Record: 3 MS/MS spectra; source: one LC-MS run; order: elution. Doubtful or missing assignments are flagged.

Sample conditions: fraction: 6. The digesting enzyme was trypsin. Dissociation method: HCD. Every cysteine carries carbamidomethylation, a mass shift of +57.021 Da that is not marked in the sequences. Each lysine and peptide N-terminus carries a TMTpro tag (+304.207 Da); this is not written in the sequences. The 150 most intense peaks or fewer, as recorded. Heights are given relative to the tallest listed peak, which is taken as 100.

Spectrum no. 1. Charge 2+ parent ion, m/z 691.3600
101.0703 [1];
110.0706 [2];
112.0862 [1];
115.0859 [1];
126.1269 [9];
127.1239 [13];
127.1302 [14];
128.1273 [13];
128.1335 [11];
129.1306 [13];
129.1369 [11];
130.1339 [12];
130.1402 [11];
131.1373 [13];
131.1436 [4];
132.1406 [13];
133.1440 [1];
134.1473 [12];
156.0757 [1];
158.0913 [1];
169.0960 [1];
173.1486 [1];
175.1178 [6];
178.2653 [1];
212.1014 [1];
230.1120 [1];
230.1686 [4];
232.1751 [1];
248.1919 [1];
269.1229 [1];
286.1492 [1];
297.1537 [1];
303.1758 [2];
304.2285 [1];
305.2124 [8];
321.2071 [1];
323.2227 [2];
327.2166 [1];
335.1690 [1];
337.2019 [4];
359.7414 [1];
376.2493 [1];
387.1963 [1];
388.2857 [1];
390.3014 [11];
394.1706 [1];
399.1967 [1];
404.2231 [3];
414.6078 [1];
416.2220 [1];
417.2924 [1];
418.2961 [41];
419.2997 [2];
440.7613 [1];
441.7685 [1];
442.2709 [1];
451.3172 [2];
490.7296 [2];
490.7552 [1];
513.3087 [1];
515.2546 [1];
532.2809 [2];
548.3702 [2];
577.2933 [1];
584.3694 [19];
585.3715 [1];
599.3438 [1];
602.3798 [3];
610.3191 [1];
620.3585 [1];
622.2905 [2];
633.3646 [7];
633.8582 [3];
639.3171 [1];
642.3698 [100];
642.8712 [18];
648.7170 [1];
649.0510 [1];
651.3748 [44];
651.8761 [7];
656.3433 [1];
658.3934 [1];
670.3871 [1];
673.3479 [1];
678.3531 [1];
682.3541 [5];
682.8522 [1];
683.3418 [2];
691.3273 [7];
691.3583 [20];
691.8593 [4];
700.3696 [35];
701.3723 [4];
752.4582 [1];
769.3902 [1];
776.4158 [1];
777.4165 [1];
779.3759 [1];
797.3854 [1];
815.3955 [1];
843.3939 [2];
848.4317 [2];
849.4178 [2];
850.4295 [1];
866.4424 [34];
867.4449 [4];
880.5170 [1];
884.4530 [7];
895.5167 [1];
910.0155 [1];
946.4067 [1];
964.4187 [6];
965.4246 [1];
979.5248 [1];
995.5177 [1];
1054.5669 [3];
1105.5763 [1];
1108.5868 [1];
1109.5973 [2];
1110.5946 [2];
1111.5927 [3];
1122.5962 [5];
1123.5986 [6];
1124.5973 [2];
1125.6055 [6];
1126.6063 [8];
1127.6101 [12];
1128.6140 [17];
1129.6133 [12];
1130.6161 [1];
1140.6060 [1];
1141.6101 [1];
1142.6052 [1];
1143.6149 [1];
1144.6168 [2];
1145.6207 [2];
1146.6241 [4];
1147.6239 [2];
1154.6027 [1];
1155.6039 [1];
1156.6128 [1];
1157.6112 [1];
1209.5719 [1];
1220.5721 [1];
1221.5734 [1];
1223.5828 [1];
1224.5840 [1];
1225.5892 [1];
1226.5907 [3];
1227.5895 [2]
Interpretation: LPS[Phospho]PAQTQR, probability 0.99
Peak labels: 175.1178: y1, 303.1758: y2, 404.2231: y3, 532.2809: y4, 700.3696: y6, 964.4187: y8, 418.2961: b1, 158.0913: y1-NH3, 286.1492: y2-NH3, 387.1963: y3-NH3, 515.2546: y4-NH3, 683.3418: y6-NH3, 769.3902: y7-H3PO4, 866.4424: y8-H3PO4, 946.4067: y8-H2O, 584.3694: b3-H3PO4, 752.4582: b5-H3PO4, 880.5170: b6-H3PO4, 390.3014: a1, 642.3698: prec-H3PO4++, 691.3583: prec++, 169.0960: int(PA), 212.1014: int(QT-H2O), 230.1120: int(QT), 297.1537: int(PAQ), 101.0703: immonium Q, 112.0862: immonium R-NH3, 305.2124: tag ion, 126.1269: reporter ion, 127.1239: reporter ion, 127.1302: reporter ion, 128.1273: reporter ion, 128.1335: reporter ion, 129.1306: reporter ion, 129.1369: reporter ion, 130.1339: reporter ion, 130.1402: reporter ion, 131.1373: reporter ion, 131.1436: reporter ion, 132.1406: reporter ion, 133.1440: reporter ion, 134.1473: reporter ion, 419.2997: b1 13C, 585.3715: b3-H3PO4 13C, 642.8712: prec-H3PO4++ 13C, 691.8593: prec++ 13C, 701.3723: y6 13C, 867.4449: y8-H3PO4 13C, 965.4246: y8 13C

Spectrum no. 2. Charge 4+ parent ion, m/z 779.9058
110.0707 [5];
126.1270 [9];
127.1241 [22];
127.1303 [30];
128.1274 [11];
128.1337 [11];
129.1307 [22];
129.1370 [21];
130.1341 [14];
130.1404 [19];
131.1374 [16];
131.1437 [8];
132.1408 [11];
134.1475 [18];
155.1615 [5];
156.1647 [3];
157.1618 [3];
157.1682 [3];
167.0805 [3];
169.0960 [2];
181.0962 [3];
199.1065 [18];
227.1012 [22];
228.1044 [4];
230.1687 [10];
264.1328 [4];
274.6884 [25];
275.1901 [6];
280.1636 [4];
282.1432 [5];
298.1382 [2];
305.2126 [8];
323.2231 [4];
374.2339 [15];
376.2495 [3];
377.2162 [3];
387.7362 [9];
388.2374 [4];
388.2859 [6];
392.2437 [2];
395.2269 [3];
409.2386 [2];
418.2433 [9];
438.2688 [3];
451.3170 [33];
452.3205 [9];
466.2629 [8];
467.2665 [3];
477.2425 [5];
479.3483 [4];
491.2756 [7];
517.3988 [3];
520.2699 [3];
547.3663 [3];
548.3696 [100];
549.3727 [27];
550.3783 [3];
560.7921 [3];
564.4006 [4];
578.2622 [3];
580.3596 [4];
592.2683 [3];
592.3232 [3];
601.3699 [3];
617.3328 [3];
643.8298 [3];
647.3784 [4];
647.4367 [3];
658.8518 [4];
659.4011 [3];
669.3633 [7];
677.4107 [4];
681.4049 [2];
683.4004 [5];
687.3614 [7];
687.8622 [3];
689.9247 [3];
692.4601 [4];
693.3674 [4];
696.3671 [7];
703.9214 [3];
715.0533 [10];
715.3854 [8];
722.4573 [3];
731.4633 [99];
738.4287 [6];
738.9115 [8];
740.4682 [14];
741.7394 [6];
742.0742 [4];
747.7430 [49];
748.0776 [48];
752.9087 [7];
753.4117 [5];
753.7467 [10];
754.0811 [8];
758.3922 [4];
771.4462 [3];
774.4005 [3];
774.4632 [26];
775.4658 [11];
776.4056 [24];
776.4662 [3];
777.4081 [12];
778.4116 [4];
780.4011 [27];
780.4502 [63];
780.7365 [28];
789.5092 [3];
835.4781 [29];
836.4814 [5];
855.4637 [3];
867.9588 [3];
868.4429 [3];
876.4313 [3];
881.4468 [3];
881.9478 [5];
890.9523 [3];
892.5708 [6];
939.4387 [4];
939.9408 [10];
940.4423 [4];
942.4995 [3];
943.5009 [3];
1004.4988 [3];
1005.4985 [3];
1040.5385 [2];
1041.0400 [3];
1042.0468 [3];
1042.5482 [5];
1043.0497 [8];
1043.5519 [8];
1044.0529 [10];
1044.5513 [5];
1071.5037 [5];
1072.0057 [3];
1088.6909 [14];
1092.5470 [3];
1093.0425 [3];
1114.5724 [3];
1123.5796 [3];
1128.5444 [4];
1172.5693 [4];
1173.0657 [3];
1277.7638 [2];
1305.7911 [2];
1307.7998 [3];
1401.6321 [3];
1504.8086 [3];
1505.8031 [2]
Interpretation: ADTTT[Phospho]PTTIDPIHEPPSLAPEPK, probability 0.80 or ADTTTPT[Phospho]TIDPIHEPPSLAPEPK, probability 0.05 or ADTTTPTT[Phospho]IDPIHEPPSLAPEPK, probability 0.05
Peak labels (top candidate): 451.3170: y1, 548.3696: y2, 274.6884: y2++, 677.4107: y3, 774.4632: y4, 387.7362: y4++, 376.2495: b1, 491.2756: b2, 592.3232: b3, 693.3674: b4, 1401.6321: b10, 939.4387: b14++, 659.4011: y3-H2O, 776.4056: b5-H3PO4, 264.1328: int(PPS-H2O), 282.1432: int(PPS), 298.1382: int(APE), 395.2269: int(PPSL), 466.2629: int(PPSLA), 477.2425: int(PIHE), 110.0707: immonium H, 305.2126: tag ion, 126.1270: reporter ion, 127.1241: reporter ion, 127.1303: reporter ion, 128.1274: reporter ion, 128.1337: reporter ion, 129.1307: reporter ion, 129.1370: reporter ion, 130.1341: reporter ion, 130.1404: reporter ion, 131.1374: reporter ion, 131.1437: reporter ion, 132.1408: reporter ion, 134.1475: reporter ion, 275.1901: y2++ 13C, 388.2374: y4++ 13C, 452.3205: y1 13C, 467.2665: int(PPSLA) 13C, 549.3727: y2 13C, 550.3783: y2 13C2, 775.4658: y4 13C, 776.4662: y4 13C2, 777.4081: b5-H3PO4 13C, 778.4116: b5-H3PO4 13C2

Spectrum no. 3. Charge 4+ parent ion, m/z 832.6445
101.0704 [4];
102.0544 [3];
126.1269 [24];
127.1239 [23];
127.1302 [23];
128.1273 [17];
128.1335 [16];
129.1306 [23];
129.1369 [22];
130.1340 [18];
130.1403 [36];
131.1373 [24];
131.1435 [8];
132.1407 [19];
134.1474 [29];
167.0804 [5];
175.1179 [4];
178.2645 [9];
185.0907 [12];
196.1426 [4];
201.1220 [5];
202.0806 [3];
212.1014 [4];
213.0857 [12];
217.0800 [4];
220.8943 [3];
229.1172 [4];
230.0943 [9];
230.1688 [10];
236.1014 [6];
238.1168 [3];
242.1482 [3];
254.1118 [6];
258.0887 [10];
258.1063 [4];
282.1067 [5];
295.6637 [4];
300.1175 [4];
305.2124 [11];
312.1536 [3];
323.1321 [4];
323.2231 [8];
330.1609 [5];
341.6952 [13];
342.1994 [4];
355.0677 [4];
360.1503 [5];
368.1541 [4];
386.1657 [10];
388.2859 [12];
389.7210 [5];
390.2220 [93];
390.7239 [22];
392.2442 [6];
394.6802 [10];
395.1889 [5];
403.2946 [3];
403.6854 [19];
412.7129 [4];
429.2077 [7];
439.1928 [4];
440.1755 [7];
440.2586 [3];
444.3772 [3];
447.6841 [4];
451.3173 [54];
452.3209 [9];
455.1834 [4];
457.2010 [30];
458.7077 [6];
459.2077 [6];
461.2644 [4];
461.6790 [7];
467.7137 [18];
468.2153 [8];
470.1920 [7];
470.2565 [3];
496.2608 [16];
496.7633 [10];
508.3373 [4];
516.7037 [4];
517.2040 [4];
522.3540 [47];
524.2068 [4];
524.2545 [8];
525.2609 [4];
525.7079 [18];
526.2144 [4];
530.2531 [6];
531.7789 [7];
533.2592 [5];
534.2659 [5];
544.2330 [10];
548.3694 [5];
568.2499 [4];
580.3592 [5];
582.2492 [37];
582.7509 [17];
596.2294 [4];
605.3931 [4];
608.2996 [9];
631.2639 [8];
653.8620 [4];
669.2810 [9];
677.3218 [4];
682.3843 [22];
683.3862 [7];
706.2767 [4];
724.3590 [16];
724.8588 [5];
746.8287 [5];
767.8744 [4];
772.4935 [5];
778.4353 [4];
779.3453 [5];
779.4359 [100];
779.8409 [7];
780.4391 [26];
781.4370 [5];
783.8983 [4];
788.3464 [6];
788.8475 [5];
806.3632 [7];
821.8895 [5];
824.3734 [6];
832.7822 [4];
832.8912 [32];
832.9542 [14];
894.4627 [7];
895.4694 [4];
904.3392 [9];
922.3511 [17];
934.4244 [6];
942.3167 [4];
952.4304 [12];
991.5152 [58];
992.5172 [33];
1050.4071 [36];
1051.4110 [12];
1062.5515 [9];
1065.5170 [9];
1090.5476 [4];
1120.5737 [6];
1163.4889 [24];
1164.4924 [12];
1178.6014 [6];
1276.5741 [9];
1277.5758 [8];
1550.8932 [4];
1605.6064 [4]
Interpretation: SS[Phospho]M[Oxidation]SEQILDTTLSSPSSNAPDPCAK, probability 0.95
Peak labels: 451.3173: y1, 522.3540: y2, 682.3843: y3, 341.6952: y3++, 779.4359: y4, 390.2220: y4++, 894.4627: y5, 991.5152: y6, 496.2608: y6++, 1062.5515: y7, 531.7789: y7++, 724.3590: y11++, 767.8744: y12++, 392.2442: b1, 706.2767: b3, 922.3511: b5, 1050.4071: b6, 1163.4889: b7, 1276.5741: b8, 461.2644: b2-H3PO4, 608.2996: b3-H3PO4, 824.3734: b5-H3PO4, 904.3392: b5-H2O, 952.4304: b6-H3PO4, 1065.5170: b7-H3PO4, 1178.6014: b8-H3PO4, 167.0804: int(SP-H2O), 185.0907: int(SP), 201.1220: int(LS), 202.0806: int(SN), 213.0857: int(PD), 217.0800: int(SE), 229.1172: int(LD), 230.0943: int(PC-CO), 242.1482: int(QI), 258.0887: int(PC), 258.1063: int(EQ), 342.1994: int(ILD), 360.1503: int(SSNA), 386.1657: int(PSSN), 457.2010: int(PSSNA), 470.2565: int(QILD), 101.0704: immonium Q, 102.0544: immonium E, 305.2124: tag ion, 126.1269: reporter ion, 127.1239: reporter ion, 127.1302: reporter ion, 128.1273: reporter ion, 128.1335: reporter ion, 129.1306: reporter ion, 129.1369: reporter ion, 130.1340: reporter ion, 130.1403: reporter ion, 131.1373: reporter ion, 131.1435: reporter ion, 132.1407: reporter ion, 134.1474: reporter ion, 390.7239: y4++ 13C, 452.3209: y1 13C, 496.7633: y6++ 13C, 683.3862: y3 13C, 724.8588: y11++ 13C, 780.4391: y4 13C, 781.4370: y4 13C2, 895.4694: y5 13C, 992.5172: y6 13C, 1051.4110: b6 13C, 1164.4924: b7 13C, 1277.5758: b8 13C